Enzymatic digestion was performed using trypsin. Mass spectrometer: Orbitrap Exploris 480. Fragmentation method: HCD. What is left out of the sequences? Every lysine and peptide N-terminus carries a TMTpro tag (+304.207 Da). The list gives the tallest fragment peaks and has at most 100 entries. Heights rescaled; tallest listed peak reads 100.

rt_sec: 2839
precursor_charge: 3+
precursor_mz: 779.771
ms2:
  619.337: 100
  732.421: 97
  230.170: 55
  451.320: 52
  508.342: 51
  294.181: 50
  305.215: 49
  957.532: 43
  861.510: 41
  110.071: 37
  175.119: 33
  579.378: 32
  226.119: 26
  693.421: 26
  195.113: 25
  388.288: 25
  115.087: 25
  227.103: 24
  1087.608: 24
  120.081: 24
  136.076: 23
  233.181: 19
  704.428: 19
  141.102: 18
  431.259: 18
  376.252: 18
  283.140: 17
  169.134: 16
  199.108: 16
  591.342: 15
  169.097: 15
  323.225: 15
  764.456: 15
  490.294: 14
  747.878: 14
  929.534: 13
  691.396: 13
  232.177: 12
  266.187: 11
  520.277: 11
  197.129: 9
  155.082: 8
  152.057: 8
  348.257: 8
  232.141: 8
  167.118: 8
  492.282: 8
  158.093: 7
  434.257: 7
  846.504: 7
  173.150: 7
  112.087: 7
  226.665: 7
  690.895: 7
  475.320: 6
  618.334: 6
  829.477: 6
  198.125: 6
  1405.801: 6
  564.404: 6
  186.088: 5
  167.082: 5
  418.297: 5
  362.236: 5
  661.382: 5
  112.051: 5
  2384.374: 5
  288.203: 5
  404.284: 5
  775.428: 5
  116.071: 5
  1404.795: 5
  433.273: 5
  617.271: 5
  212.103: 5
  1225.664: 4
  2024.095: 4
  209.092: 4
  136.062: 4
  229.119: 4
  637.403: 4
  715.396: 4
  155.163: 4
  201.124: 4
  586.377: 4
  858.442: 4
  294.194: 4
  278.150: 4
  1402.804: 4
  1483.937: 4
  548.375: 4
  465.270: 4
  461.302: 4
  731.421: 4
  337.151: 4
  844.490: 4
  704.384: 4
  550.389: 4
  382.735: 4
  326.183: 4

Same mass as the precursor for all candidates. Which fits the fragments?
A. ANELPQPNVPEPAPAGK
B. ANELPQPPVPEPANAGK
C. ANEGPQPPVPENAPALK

B, ANELPQPPVPEPANAGK. b and y ions with a match: 10 for A, 16 for B and 5 for C.

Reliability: confident
Fragment ions: 283.140 [internal PAN] | 294.181 [internal PPV] | 305.215 [intact tag] | 348.257 [a1] | 376.252 [b1] | 382.735 [y5^2+] | 431.259 [y6^2+] | 451.320 [y1] | 490.294 [b2] | 508.342 [y2] | 520.277 [internal PPVPE] | 579.378 [y3] | 591.342 [a3] | 619.337 [b3] | 690.895 [y11^2+] | 693.421 [y4] | 704.428 [a4] | 715.396 [b4-17] | 732.421 [b4] | 764.456 [y5] | 829.477 [b5] | 844.490 [y6-17] | 861.510 [y6] | 929.534 [a6] | 957.532 [b6] | 1087.608 [y8]